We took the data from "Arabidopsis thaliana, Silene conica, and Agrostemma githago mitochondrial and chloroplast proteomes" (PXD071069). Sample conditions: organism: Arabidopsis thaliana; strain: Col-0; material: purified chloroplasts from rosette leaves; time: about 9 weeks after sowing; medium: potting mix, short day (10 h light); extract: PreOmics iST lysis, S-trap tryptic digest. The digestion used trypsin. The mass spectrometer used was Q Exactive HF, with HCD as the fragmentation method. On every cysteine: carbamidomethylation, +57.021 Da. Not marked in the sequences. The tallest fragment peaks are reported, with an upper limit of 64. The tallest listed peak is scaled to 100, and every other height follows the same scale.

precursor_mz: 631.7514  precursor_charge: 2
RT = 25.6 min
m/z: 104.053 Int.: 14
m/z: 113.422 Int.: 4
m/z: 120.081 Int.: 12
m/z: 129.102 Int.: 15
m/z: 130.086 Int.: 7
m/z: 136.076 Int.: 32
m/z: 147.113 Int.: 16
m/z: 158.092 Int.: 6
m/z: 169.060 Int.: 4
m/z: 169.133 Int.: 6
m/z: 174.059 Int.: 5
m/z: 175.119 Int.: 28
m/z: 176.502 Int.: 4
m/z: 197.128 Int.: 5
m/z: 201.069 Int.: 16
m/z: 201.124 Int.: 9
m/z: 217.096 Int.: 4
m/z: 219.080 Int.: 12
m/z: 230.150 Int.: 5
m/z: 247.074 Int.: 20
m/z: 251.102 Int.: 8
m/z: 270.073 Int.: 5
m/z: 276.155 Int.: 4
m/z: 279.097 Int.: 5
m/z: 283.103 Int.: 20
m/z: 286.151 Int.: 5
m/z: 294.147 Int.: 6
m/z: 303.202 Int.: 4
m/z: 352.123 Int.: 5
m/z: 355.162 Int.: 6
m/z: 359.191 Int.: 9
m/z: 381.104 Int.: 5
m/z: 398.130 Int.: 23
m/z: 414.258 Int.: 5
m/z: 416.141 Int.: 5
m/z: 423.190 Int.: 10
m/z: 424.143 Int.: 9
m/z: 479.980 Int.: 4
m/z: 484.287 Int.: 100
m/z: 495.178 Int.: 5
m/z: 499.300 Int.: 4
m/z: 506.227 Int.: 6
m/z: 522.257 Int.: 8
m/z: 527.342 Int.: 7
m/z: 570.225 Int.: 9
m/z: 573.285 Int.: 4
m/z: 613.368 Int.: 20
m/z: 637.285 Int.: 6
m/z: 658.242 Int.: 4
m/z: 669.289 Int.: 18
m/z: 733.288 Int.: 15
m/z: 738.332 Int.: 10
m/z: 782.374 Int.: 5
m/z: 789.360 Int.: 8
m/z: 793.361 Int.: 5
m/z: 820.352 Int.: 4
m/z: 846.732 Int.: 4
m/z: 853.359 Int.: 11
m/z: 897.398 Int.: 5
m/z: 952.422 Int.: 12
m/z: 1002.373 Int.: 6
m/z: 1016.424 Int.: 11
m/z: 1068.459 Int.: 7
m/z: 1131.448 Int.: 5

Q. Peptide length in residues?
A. Length: 10 residues.

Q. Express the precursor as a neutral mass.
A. Evaluating 2 × (m/z − 1.00728) gives 1261.488 Da.

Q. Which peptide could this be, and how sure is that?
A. MDYDTDVM(+15.99)EK
Reliability: 99%

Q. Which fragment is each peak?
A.
104.053	imm M
129.102	y1-18
130.086	y1-17
136.076	imm Y
147.113	y1
219.080	a2
247.074	b2
276.155	y2
359.191	y3-64
423.190	y3
522.257	y4
573.285	y5-64
637.285	y5
738.332	y6
789.360	y7-64
853.359	y7
952.422	y8-64
1016.424	y8
1131.448	y9